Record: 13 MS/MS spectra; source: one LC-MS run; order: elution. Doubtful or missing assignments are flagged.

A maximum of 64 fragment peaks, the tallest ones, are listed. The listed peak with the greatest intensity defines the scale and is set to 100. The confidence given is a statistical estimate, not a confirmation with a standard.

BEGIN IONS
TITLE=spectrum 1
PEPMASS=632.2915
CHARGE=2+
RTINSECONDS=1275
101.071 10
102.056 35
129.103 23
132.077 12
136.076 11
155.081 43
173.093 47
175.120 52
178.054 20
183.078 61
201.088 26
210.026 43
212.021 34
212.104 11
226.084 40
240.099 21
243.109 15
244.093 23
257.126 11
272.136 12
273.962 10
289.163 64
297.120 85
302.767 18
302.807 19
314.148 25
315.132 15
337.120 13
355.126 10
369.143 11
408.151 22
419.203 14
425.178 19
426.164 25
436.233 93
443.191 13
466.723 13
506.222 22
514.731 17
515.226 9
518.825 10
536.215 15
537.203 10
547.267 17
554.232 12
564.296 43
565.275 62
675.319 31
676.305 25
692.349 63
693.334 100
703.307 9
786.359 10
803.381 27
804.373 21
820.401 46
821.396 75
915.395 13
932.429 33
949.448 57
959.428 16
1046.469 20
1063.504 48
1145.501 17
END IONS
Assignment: EANQQQQ(+0.98)FNR, moderate, 65%; EANQQQ(+0.98)QFNR, very low, 20%; EANQQ(+0.98)QQFNR, very low, 10%
Annotation for the leading candidate:
  175.120 y_1
  289.163 y_2
  436.233 y_3
  565.275 y_4
  693.334 y_5
  821.396 y_6
  949.448 y_7
  1063.504 y_8
  201.088 b_2
  315.132 b_3
  443.191 b_4
  272.136 y_2-NH3
  419.203 y_3-NH3
  547.267 y_4-H2O
  676.305 y_5-NH3
  804.373 y_6-NH3
  932.429 y_7-NH3
  466.723 y_7-NH3²⁺
  1046.469 y_8-NH3
  183.078 b_2-H2O
  297.120 b_3-H2O
  425.178 b_4-H2O
  426.164 b_4-NH3
  102.056 a_1
  173.093 a_2
  243.109 NQ internal
  257.126 QQ internal
  314.148 ANQ internal
  101.071 immonium Q

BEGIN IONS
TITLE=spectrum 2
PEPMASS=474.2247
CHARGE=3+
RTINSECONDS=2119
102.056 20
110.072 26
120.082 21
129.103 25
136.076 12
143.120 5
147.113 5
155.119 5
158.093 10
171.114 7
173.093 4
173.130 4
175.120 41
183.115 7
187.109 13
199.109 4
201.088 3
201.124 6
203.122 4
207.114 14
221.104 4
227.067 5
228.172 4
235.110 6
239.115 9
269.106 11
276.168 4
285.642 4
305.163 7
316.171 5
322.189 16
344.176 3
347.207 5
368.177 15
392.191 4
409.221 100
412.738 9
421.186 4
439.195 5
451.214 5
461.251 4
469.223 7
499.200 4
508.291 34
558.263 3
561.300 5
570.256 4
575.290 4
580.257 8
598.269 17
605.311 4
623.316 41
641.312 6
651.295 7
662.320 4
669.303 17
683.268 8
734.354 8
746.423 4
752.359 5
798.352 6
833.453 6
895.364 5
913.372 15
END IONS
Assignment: VMHTEAEDVSFR, very high, 99%
Modified residues: none
Backbone bonds with an ion: 9 of 11
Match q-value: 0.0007
Stretches of unproven order: V1-H3
Annotation:
  175.120 y_1
  322.189 y_2
  409.221 y_3
  508.291 y_4
  623.316 y_5
  752.359 y_6
  368.177 b_3
  469.223 b_4
  598.269 b_5
  669.303 b_6
  798.352 b_7
  913.372 b_8
  158.093 y_1-NH3
  305.163 y_2-NH3
  392.191 y_3-NH3
  605.311 y_5-H2O
  734.354 y_6-H2O
  451.214 b_4-H2O
  580.257 b_5-H2O
  651.295 b_6-H2O
  895.364 b_8-H2O
  203.122 a_2
  641.312 a_6
  173.093 EA-CO internal
  187.109 VS internal
  201.088 EA internal
  207.114 SF-CO internal
  221.104 HT-H2O internal
  235.110 SF internal
  239.115 HT internal
  269.106 MH internal
  439.195 HTEA internal
  499.200 MHTE internal
  102.056 immonium E
  110.072 immonium H
  120.082 immonium F

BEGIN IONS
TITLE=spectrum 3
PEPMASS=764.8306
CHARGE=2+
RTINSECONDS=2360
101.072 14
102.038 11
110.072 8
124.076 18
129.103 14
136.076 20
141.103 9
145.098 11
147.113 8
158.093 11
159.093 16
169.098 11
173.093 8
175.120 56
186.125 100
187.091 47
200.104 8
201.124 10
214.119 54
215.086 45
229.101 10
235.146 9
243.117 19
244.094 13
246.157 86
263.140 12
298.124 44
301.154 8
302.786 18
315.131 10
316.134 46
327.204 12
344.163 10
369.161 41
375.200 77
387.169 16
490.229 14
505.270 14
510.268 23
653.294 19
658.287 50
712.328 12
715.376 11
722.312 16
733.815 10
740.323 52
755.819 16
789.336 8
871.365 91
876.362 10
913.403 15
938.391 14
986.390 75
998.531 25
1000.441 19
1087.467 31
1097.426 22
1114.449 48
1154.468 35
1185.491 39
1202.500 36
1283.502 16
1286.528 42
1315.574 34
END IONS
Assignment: not identified

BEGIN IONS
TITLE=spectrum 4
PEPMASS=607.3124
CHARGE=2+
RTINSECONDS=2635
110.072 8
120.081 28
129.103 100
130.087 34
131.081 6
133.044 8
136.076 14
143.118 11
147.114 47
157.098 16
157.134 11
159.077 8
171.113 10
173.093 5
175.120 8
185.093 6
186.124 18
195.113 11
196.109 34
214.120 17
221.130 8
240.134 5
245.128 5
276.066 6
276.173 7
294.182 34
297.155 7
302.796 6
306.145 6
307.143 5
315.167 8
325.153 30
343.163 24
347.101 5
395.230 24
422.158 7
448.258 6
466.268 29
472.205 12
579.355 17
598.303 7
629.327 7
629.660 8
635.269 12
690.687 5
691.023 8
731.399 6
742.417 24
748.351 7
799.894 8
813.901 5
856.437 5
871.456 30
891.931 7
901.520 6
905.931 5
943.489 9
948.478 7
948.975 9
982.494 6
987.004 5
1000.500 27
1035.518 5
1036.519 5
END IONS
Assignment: (+27.99)-GKEEYIATFK, high, 90%
Modified residues: formylation on the N-terminus
Backbone bonds with an ion: 8 of 9
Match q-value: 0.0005
Stretches of unproven order: G1-K2
Annotation:
  147.114 y_1
  294.182 y_2
  395.230 y_3
  466.268 y_4
  579.355 y_5
  742.417 y_6
  871.456 y_7
  1000.500 y_8
  214.120 b_2
  343.163 b_3
  472.205 b_4
  635.269 b_5
  748.351 b_6
  129.103 y_1-H2O
  130.087 y_1-NH3
  276.173 y_2-H2O
  448.258 y_4-H2O
  982.494 y_8-H2O
  196.109 b_2-H2O
  325.153 b_3-H2O
  186.124 a_2
  315.167 a_3
  598.303 parent-H2O²⁺
  173.093 AT internal
  422.158 EEY internal
  120.081 immonium F
  136.076 immonium Y

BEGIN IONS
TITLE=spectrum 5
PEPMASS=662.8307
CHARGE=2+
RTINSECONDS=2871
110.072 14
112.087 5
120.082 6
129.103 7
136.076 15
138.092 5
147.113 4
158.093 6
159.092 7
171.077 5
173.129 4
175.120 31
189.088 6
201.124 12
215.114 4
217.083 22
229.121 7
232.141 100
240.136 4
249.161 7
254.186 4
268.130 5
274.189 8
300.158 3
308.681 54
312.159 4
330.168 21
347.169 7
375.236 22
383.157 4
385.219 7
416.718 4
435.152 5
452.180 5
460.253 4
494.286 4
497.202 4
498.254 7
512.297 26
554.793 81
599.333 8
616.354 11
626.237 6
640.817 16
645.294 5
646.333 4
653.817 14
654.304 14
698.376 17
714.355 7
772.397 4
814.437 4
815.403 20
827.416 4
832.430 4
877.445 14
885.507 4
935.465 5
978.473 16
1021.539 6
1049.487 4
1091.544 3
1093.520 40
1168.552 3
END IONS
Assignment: TDLYTDLRDGR, very high, 98%
Modified residues: none
Backbone bonds with an ion: 7 of 10
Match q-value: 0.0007
Stretches of unproven order: T1-D2, T5-D6, L7-R8
Annotation:
  175.120 y_1
  232.141 y_2
  347.169 y_3
  616.354 y_5
  308.681 y_5²⁺
  832.430 y_7
  416.718 y_7²⁺
  498.254 y_8²⁺
  554.793 y_9²⁺
  217.083 b_2
  330.168 b_3
  1093.520 b_9
  158.093 y_1-NH3
  215.114 y_2-NH3
  599.333 y_5-NH3
  714.355 y_6-NH3
  815.403 y_7-NH3
  1091.544 y_9-NH3
  312.159 b_3-H2O
  189.088 a_2
  201.124 DL-CO internal
  229.121 DL internal
  385.219 DLR internal
  112.087 immonium R-NH3
  136.076 immonium Y

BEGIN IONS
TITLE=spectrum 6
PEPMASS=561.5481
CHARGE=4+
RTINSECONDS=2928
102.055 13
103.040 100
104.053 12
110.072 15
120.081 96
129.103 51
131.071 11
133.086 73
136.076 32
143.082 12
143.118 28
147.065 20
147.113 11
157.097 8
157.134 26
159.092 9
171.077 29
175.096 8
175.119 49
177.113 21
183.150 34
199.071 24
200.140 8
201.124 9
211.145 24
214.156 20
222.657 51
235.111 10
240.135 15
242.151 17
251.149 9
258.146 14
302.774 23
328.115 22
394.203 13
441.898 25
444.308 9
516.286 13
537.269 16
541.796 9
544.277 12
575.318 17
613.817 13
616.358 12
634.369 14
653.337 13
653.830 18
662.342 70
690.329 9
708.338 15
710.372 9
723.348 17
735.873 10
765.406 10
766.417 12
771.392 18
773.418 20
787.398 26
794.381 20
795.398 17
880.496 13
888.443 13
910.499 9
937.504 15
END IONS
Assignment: KEPLYAAFPGSHLTN(+0.98)GDLRR, high, 95%
Modified residues: deamidation on N15
Backbone bonds with an ion: 10 of 19
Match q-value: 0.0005
Stretches of unproven order: K1-E2, P3-L4, Y5-A6, G10-S11, H12-N15, G16-D17, L18-R19
Annotation:
  175.119 y_1
  444.308 y_3
  222.657 y_3²⁺
  616.358 y_5
  541.796 y_9²⁺
  613.817 y_11²⁺
  662.342 y_12²⁺
  441.898 y_12³⁺
  735.873 y_13²⁺
  771.392 y_14²⁺
  888.443 y_16²⁺
  258.146 b_2
  773.418 b_7
  653.337 y_12-H2O²⁺
  653.830 y_12-NH3²⁺
  240.135 b_2-H2O
  516.286 PLYAA internal
  102.055 immonium E
  110.072 immonium H
  120.081 immonium F
  136.076 immonium Y

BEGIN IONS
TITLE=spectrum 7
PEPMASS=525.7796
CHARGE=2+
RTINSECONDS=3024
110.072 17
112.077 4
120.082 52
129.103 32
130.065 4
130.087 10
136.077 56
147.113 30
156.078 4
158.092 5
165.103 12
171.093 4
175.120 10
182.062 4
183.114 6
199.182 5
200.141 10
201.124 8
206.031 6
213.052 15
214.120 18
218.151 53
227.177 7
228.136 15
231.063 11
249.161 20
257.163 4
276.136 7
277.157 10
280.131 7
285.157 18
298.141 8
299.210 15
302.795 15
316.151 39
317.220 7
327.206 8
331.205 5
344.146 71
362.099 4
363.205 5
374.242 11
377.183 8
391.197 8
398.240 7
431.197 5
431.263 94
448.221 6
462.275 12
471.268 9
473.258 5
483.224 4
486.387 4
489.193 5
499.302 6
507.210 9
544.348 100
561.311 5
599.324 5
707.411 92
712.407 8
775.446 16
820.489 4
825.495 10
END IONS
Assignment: (+27.99)-SDLYIGGVAK, high, 90%
Modified residues: formylation on the N-terminus
Backbone bonds with an ion: 8 of 9
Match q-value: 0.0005
Stretches of unproven order: S1-D2
Annotation:
  147.113 y_1
  218.151 y_2
  317.220 y_3
  374.242 y_4
  431.263 y_5
  544.348 y_6
  707.411 y_7
  820.489 y_8
  231.063 b_2
  344.146 b_3
  507.210 b_4
  129.103 y_1-H2O
  130.087 y_1-NH3
  200.141 y_2-H2O
  201.124 y_2-NH3
  299.210 y_3-H2O
  213.052 b_2-H2O
  316.151 a_3
  214.120 GGV internal
  228.136 IGG internal
  249.161 LY-CO internal
  277.157 LY internal
  285.157 GGVA internal
  327.206 IGGV internal
  391.197 YIGG internal
  136.077 immonium Y

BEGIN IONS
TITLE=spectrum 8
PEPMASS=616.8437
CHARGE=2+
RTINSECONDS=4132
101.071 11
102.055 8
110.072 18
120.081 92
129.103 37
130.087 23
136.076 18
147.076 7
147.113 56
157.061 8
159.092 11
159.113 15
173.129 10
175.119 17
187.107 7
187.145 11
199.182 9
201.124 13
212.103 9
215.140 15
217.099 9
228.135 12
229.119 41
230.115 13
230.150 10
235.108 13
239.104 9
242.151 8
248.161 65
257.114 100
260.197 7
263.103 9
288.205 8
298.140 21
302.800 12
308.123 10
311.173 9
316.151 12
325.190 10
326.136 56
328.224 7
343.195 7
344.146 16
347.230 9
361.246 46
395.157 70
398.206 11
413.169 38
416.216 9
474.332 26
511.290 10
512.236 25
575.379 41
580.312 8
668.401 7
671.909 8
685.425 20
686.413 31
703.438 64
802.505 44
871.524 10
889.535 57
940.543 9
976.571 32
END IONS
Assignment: (+27.99)-DLSSVQTLLTK, high, 90%
Modified residues: formylation on the N-terminus
Backbone bonds with an ion: 9 of 10
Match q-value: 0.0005
Stretches of unproven order: D1-L2
Annotation:
  147.113 y_1
  248.161 y_2
  361.246 y_3
  474.332 y_4
  575.379 y_5
  703.438 y_6
  802.505 y_7
  889.535 y_8
  976.571 y_9
  257.114 b_2
  344.146 b_3
  129.103 y_1-H2O
  130.087 y_1-NH3
  230.150 y_2-H2O
  685.425 y_6-H2O
  686.413 y_6-NH3
  871.524 y_8-H2O
  239.104 b_2-H2O
  326.136 b_3-H2O
  413.169 b_4-H2O
  512.236 b_5-H2O
  229.119 a_2
  316.151 a_3
  159.113 SV-CO internal
  173.129 LS-CO internal
  187.107 SV internal
  187.145 TL-CO internal
  201.124 LS internal
  212.103 QT-H2O internal
  215.140 TL internal
  228.135 VQ internal
  230.115 QT internal
  328.224 TLL internal
  416.216 SVQT internal
  101.071 immonium Q

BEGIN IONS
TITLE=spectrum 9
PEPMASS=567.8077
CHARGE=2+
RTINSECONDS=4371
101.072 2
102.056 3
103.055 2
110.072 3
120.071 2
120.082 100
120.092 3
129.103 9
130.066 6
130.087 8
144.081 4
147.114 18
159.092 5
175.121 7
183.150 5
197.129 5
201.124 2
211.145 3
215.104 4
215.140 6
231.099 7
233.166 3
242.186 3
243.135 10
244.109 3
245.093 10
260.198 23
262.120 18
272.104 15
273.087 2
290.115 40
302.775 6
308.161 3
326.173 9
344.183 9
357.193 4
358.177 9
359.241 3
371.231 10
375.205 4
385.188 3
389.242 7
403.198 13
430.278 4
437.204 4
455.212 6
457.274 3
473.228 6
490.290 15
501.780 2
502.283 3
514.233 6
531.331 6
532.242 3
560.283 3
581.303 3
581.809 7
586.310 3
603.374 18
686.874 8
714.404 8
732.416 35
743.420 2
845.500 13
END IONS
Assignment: (+27.99)-NFLELTELK, moderate, 80%; something else, very low, 20%
Annotation:
  147.114 y_1
  260.198 y_2
  389.242 y_3
  490.290 y_4
  603.374 y_5
  732.416 y_6
  845.500 y_7
  290.115 b_2
  403.198 b_3
  532.242 b_4
  129.103 y_1-H2O
  130.087 y_1-NH3
  242.186 y_2-H2O
  371.231 y_3-H2O
  714.404 y_6-H2O
  272.104 b_2-H2O
  273.087 b_2-NH3
  385.188 b_3-H2O
  514.233 b_4-H2O
  262.120 a_2
  375.205 a_3
  197.129 LT-H2O internal
  215.140 LT internal
  231.099 TE internal
  243.135 LE internal
  326.173 ELT-H2O internal
  344.183 ELT internal
  473.228 ELTE internal
  102.056 immonium E
  120.082 immonium F

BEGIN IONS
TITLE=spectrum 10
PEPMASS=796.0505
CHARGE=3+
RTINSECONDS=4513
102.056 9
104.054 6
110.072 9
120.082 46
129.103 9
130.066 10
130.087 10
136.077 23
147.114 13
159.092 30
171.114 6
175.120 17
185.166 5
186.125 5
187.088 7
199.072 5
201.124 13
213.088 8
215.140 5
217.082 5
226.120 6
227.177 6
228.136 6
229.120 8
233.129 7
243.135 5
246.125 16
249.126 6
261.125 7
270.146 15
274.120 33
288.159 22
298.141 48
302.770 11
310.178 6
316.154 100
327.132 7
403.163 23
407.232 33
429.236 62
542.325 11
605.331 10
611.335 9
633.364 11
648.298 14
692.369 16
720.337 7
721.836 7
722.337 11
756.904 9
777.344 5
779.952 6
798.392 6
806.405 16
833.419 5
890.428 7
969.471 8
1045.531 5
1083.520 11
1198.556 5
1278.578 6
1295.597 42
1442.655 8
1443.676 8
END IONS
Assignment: (+27.99)-TSVLLSWEFPDNYNSPTPYK, high, 85%; something else, very low, 15%
Modified residues: formylation on the N-terminus
Backbone bonds with an ion: 15 of 19
Stretches of unproven order: T1-S2, S6-E8, P16-T17
Annotation:
  147.114 y_1
  310.178 y_2
  407.232 y_3
  605.331 y_5
  692.369 y_6
  806.405 y_7
  969.471 y_8
  1083.520 y_9
  1198.556 y_10
  1295.597 y_11
  648.298 y_11²⁺
  1442.655 y_12
  721.836 y_12²⁺
  217.082 b_2
  316.154 b_3
  429.236 b_4
  542.325 b_5
  129.103 y_1-H2O
  130.087 y_1-NH3
  246.125 y_4-NH3²⁺
  1278.578 y_11-NH3
  777.344 y_13-H2O²⁺
  199.072 b_2-H2O
  298.141 b_3-H2O
  611.335 b_6-H2O
  102.056 a_1
  288.159 a_3
  201.124 LS internal
  213.088 PD internal
  227.177 LL internal
  233.129 PY-CO internal
  261.125 PY internal
  274.120 SW internal
  327.132 PDN internal
  403.163 SWE internal
  120.082 immonium F
  136.077 immonium Y
  159.092 immonium W
  722.337 y_12²⁺+i

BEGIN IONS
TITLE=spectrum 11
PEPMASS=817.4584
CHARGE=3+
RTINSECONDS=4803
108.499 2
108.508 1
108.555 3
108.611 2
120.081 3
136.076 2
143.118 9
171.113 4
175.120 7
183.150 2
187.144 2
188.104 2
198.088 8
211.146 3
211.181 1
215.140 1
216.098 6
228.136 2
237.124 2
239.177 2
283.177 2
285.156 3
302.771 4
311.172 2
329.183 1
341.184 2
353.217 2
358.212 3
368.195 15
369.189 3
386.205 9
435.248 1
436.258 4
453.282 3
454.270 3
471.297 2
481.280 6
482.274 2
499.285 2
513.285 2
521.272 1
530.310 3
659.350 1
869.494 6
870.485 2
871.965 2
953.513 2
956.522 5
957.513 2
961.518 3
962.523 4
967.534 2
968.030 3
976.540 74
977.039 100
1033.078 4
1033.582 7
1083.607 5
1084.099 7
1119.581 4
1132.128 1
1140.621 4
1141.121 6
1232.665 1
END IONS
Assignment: unassigned

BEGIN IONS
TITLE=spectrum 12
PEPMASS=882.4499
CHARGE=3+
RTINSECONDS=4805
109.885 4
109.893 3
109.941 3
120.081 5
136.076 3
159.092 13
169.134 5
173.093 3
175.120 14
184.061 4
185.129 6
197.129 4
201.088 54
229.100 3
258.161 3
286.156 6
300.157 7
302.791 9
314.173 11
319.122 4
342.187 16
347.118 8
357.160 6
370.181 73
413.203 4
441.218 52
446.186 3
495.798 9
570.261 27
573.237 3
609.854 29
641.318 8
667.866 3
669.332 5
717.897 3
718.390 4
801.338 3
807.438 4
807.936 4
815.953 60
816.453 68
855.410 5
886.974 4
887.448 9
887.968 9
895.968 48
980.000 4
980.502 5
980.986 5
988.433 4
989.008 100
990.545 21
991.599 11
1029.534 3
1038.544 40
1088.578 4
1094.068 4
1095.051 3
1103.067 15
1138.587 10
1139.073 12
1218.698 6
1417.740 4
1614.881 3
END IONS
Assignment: C(+39.99)LIAEVWC(+57.02)PVTDLDSIQFALRR, low, 40%; something else, low, 60%
Annotation:
  175.120 y_1
  495.798 y_8²⁺
  1218.698 y_10
  609.854 y_10²⁺
  717.897 y_12²⁺
  815.953 y_14²⁺
  895.968 y_15²⁺
  989.008 y_16²⁺
  1038.544 y_17²⁺
  1103.067 y_18²⁺
  1138.587 y_19²⁺
  370.181 b_3
  441.218 b_4
  570.261 b_5
  669.332 b_6
  855.410 b_7
  1417.740 y_12-NH3
  807.438 y_14-NH3²⁺
  887.448 y_15-NH3²⁺
  980.000 y_16-H2O²⁺
  980.502 y_16-NH3²⁺
  1029.534 y_17-H2O²⁺
  1094.068 y_18-H2O²⁺
  229.100 a_2
  342.187 a_3
  169.134 PV-CO internal
  173.093 AE-CO internal
  185.129 IA internal
  197.129 PV internal
  201.088 AE internal
  258.161 VW-CO internal
  286.156 VW internal
  300.157 AEV internal
  314.173 IAE internal
  319.122 WC(+57.02)-CO internal
  347.118 WC(+57.02) internal
  357.160 C(+57.02)PV internal
  413.203 PVTD internal
  446.186 VWC(+57.02) internal
  641.318 PVTDLD internal
  120.081 immonium F
  159.092 immonium W
  807.936 y_14-NH3²⁺+i
  816.453 y_14²⁺+i

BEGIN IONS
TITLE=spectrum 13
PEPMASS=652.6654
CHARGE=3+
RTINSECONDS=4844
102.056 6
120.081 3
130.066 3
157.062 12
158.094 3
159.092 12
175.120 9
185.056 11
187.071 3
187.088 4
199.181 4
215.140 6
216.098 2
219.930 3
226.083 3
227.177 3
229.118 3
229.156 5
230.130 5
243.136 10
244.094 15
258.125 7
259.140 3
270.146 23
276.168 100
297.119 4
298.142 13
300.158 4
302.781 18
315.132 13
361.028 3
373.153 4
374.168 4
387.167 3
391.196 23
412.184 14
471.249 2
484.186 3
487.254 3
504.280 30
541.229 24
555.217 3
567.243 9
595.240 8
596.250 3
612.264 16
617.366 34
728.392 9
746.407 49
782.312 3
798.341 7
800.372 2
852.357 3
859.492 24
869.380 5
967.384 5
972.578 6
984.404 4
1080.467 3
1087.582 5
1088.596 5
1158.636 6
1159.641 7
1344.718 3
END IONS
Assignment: D(-18.01)SLNEAWADLLELLDTR, low, 55%; DS(-18.01)LNEAWADLLELLDTR, very low, 30%; something else, very low, 15%
Annotation for the leading candidate:
  175.120 y_1
  276.168 y_2
  391.196 y_3
  504.280 y_4
  617.366 y_5
  746.407 y_6
  859.492 y_7
  972.578 y_8
  1158.636 y_10
  1344.718 y_11
  185.056 b_2
  298.142 b_3
  412.184 b_4
  541.229 b_5
  612.264 b_6
  798.341 b_7
  869.380 b_8
  984.404 b_9
  158.094 y_1-NH3
  259.140 y_2-NH3
  374.168 y_3-NH3
  487.254 y_4-NH3
  728.392 y_6-H2O
  595.240 b_6-NH3
  852.357 b_8-NH3
  967.384 b_9-NH3
  1080.467 b_10-NH3
  157.062 a_2
  270.146 a_3
  187.071 AD internal
  199.181 LL-CO internal
  215.140 LE-CO internal
  216.098 NE-CO internal
  226.083 NE-H2O internal
  227.177 LL internal
  229.118 DL internal
  230.130 AW-CO internal
  243.136 LE internal
  244.094 NE internal
  258.125 AW internal
  297.119 NEA-H2O internal
  300.158 ADL internal
  315.132 NEA internal
  373.153 WAD internal
  387.167 EAW internal
  471.249 DLLE internal
  102.056 immonium E
  159.092 immonium W
  1159.641 y_10+i

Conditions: Species listed for the study: Mus musculus and Rattus norvegicus. The proteins were cleaved with trypsin. Precursor fragmentation: HCD.